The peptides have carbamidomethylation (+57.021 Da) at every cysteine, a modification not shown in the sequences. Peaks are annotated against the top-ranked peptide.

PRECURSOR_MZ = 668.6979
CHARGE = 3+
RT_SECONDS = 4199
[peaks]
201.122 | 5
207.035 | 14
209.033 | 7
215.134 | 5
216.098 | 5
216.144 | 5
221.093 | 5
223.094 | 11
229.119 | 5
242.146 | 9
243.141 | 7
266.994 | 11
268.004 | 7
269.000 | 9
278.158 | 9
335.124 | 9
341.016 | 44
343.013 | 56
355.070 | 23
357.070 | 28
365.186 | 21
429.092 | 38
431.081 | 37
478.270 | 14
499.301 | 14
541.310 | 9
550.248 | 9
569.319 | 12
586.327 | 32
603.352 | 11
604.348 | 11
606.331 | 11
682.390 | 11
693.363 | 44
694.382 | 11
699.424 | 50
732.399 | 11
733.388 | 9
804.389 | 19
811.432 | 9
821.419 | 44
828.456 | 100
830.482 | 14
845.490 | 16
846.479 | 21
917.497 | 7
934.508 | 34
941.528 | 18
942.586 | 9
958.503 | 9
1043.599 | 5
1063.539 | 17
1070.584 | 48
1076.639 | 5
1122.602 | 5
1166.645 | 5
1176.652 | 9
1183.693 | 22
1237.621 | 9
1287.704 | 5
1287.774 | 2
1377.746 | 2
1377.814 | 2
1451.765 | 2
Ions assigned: 278.158 y2+ | 365.186 y3+ | 478.270 y4+ | 606.331 y5+ | 693.363 y6+ | 821.419 y7+ | 934.508 y8+ | 1063.539 y9+ | 1176.652 y10+ | 499.301 b4+ | 586.327 b5+ | 699.424 b6+ | 828.456 b7+ | 941.528 b8+ | 1070.584 b9+ | 804.389 y7-NH3+ | 682.390 b6-NH3+ | 811.432 b7-NH3+ | 1166.645 b10-NH3+ | 201.122 internal-SL | 216.098 internal-QS
Likeliest peptide: RTLQSLEIELQSQISMK
Confidence: moderate, 80%
Alternatives: RTLQSLEIELQSQLSMK (very weak, 20%)
These differ only by I and L, which have the same mass.

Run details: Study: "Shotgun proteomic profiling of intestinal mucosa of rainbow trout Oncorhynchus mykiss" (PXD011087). The sample was sourced from Oncorhynchus mykiss. Conditions of this sample: material: posterior intestinal mucosa; treatment: mock exposure (sterile tryptic soya broth); time: 3 days post exposure; extract: FASP tryptic digest. Cleaved with trypsin. Spectra from TripleTOF 5600.